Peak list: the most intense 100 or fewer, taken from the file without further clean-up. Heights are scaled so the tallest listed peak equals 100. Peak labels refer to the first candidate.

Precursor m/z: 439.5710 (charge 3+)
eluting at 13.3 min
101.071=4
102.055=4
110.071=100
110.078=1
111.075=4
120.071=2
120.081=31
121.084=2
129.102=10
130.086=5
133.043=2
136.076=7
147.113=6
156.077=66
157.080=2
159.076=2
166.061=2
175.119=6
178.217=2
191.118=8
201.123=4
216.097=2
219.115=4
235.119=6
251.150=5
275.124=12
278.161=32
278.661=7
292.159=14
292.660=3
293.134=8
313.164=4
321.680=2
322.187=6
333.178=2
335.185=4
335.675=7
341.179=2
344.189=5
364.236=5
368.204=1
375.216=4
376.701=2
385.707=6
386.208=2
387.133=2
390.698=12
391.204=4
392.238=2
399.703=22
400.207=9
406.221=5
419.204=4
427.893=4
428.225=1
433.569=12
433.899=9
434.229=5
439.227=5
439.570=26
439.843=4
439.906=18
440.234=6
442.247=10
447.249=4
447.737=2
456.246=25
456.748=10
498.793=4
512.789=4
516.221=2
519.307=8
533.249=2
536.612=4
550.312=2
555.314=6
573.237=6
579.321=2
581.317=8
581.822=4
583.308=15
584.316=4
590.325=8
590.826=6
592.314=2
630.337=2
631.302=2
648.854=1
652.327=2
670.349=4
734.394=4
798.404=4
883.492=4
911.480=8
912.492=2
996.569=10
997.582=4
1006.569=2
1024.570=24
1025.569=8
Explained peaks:
| m/z | ion |
|---|---|
| 156.077 | y1 +H |
| 293.134 | y2 +H |
| 406.221 | y3 +I |
| 519.307 | y4 +L |
| 734.394 | y6 +SQ |
| 219.115 | b2 +AF |
| 375.216 | b3 +R |
| 583.308 | b5 +AH |
| 292.159 | b5^2+ |
| 670.349 | b6 +S |
| 335.675 | b6^2+ |
| 798.404 | b7 +Q |
| 399.703 | b7^2+ |
| 911.480 | b8 +L |
| 456.246 | b8^2+ |
| 1024.570 | b9 +I |
| 512.789 | b9^2+ |
| 581.317 | b10^2+ +H |
| 275.124 | y2-H2O |
| 630.337 | y5-NH3 |
| 652.327 | b6-H2O |
| 390.698 | b7-H2O^2+ |
| 447.249 | b8-H2O^2+ |
| 447.737 | b8-NH3^2+ |
| 1006.569 | b9-H2O |
| 191.118 | a2 |
| 555.314 | a5 |
| 883.492 | a8 |
| 996.569 | a9 |
| 433.569 | precursor-H2O^3+ |
| 439.570 | precursor^3+ |
| 216.097 | internal SQ |
| 251.150 | internal IH |
| 364.236 | internal LIH |
| 101.071 | imm Q |
| 110.071 | imm H |
| 120.081 | imm F |
| 111.075 | imm H M+1 |
| 121.084 | imm F M+1 |
| 157.080 | y1 M+1 |
| 292.660 | b5^2+ M+1 |
| 391.204 | b7-H2O^2+ M+1 |
| 400.207 | b7^2+ M+1 |
| 433.899 | precursor-H2O^3+ M+1 |
| 434.229 | precursor-H2O^3+ M+2 |
| 439.906 | precursor^3+ M+1 |
| 440.234 | precursor^3+ M+2 |
| 456.748 | b8^2+ M+1 |
| 581.822 | b10^2+ M+1 |
| 584.316 | b5 M+1 |
| 912.492 | b8 M+1 |
| 997.582 | a9 M+1 |
| 1025.569 | b9 M+1 |
ID: AFRAHSQLIHH, 99%
PTMs: none; Molecular formula: C59H89N21O14; Calculated mass: 1315.6898 Da; Cleavages seen: 8 of 10; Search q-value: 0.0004; Specificity: one end was not made by the enzyme

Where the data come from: The sample: run type: standard; material: synthetic tryptic peptide pool. Precursors were fragmented using HCD; instrument: Orbitrap Fusion ETD. Sample: chemically synthesised peptides.